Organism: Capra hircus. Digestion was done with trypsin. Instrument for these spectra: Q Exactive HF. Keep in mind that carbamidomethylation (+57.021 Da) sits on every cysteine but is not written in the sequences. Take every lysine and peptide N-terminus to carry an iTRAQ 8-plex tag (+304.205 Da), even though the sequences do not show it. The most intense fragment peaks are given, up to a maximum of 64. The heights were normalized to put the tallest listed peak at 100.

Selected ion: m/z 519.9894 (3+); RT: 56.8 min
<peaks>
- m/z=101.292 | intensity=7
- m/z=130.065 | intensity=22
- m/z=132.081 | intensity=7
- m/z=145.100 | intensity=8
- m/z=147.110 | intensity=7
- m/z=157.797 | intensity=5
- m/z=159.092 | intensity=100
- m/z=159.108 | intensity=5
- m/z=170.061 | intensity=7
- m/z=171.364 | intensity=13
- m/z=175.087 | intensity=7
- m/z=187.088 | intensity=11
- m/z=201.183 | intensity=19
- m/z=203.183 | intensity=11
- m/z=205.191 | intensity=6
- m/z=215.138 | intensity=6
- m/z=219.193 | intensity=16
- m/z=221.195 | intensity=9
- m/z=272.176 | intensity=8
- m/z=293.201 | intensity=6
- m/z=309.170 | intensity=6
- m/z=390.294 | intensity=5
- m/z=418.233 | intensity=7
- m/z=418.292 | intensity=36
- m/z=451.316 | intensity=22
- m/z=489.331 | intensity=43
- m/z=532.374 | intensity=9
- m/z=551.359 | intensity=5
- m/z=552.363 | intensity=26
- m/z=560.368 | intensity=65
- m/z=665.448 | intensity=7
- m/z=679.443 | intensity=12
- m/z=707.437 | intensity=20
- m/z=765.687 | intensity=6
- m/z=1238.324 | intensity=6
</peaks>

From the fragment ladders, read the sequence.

A neutral mass of 1556.946 Da follows from the precursor at m/z 519.9894 with charge 3+.

y ladder, read from the C-terminal end, beginning with water plus a proton (19.018):
y1 451.316: +432.298 = K(+304.21)
y2 552.363: +101.047 = T
y3 665.448: +113.085 = L/I
Mass difference, last y ion to MH+: 892.51 = an unassigned stretch

With a proton (1.007) as the starting point, the b ladder from the N-terminus reads:
b1 418.292: +417.285 = L/I with the terminal +304.21
b2 489.331: +71.039 = A
b3 560.368: +71.037 = A
b4 707.437: +147.069 = F

Joining the ladders at b 707.437 and y 665.448: 186.08 = W

matched_peptide = LAAFWLTK; calculated_mass = 1556.954 Da. Note that the steps do not separate L from I.

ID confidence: 0.99
Identified fragments: 159.092 immonium W, 215.138 int. LT, 418.292 b1, 451.316 y1, 489.331 b2, 532.374 a3, 552.363 y2, 560.368 b3, 665.448 y3, 679.443 a4, 707.437 b4